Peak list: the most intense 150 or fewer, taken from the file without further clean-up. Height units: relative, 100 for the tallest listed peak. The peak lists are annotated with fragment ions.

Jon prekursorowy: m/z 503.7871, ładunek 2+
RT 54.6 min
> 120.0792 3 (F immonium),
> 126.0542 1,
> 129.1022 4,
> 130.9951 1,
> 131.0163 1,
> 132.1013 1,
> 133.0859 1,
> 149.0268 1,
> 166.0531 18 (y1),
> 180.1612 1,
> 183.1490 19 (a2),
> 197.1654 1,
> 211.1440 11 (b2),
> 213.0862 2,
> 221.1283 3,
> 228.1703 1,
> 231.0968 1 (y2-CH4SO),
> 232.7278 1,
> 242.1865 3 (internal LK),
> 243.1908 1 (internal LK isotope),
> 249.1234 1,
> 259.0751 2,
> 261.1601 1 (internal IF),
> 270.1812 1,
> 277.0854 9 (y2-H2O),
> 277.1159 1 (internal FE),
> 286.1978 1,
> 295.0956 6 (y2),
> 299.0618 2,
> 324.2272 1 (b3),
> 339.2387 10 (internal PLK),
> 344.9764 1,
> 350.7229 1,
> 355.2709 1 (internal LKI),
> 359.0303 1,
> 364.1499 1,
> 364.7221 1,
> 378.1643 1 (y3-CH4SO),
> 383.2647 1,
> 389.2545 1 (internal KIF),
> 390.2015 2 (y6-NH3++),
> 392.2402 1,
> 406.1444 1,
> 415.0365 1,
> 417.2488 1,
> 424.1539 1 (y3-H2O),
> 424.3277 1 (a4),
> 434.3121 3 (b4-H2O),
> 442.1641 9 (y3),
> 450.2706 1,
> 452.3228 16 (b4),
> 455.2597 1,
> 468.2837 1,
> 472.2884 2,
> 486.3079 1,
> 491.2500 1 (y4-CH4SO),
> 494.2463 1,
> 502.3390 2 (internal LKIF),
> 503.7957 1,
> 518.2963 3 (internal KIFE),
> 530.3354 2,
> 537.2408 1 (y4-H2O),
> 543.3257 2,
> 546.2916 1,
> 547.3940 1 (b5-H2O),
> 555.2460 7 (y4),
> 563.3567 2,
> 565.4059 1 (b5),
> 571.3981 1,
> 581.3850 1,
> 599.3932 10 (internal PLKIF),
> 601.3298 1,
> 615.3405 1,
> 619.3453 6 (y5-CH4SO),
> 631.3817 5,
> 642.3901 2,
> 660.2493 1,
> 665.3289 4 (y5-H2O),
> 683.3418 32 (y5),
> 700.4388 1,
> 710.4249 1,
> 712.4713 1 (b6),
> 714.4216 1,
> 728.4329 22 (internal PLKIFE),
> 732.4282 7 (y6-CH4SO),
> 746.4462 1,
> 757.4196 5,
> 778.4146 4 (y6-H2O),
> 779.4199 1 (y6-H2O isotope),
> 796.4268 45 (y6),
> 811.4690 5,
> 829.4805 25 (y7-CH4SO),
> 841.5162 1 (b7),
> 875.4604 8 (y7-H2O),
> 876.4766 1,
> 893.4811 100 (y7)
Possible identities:
- IPLKIFEM(+15.99) (high)
Calculated mass: 1005.5569 Da; Precursor mass error: +2.7 ppm; Intensity explained: 85%; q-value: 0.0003; Protein match: Cytochrome c oxidase subunit 2 (MT-CO2, P00403); Order taken from the database: none
Probably co-isolated: TFDVAPSRL, 2+, precursor 503.27. Ions: 132.1013 y1; 249.1234 b2; 364.1499 b3; 472.2884 y4; 543.3257 y5; 642.3901 y6; 757.4196 y7

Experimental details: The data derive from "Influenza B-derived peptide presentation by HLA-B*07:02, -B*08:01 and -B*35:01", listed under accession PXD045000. The specimen is from Homo sapiens. Sample details: strain: C1R.B*35:01; material: B-lymphoblastoid cells; genotype: transfected with HLA-B*35:01; treatment: uninfected; extract: HLA class I peptides immunopurified with W6/32 antibody; fraction: pool 8. These are peptides measured without any protease digest. Data were collected on Q Exactive.